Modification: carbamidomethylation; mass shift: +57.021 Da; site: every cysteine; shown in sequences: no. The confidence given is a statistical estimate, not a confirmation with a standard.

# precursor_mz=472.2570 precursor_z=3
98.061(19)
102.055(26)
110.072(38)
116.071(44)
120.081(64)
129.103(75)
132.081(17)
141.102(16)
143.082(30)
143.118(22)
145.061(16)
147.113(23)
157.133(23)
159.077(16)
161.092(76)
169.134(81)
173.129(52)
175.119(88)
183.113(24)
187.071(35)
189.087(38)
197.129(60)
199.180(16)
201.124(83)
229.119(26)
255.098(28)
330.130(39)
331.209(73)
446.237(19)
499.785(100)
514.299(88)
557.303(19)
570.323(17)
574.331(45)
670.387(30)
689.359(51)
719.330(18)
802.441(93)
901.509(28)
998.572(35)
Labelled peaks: 175.119 y1 | 331.209 y3 | 446.237 y4 | 574.331 y5 | 689.359 y6 | 802.441 y7 | 901.509 y8 | 998.572 y9 | 499.785 y9²⁺ | 557.303 y10²⁺ | 189.087 b2 | 161.092 a2
Proposed sequence: TSLDPVLDKDGVR (0.99)
PTMs: none | Matched intensity: 39% | Cleavages seen: 10 of 12 | From protein: Enoyl-CoA hydratase/isomerase family protein (OGH68_08010, A0ABY6I363) | Position in protein: 2-14 | Protein's organism: Streptomyces peucetius | Residues the ladder does not order: T1-S2, G11-V12

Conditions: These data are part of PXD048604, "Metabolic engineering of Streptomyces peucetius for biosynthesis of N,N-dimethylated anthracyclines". Organism: Streptomyces peucetius subsp. caesius. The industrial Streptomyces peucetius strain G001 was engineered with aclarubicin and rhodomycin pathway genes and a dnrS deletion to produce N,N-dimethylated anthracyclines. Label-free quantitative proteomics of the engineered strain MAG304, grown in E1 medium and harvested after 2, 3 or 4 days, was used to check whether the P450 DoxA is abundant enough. The protein sample was treated with trypsin for digestion. Tandem mass spectra were obtained on Q Exactive HF by means of HCD fragmentation.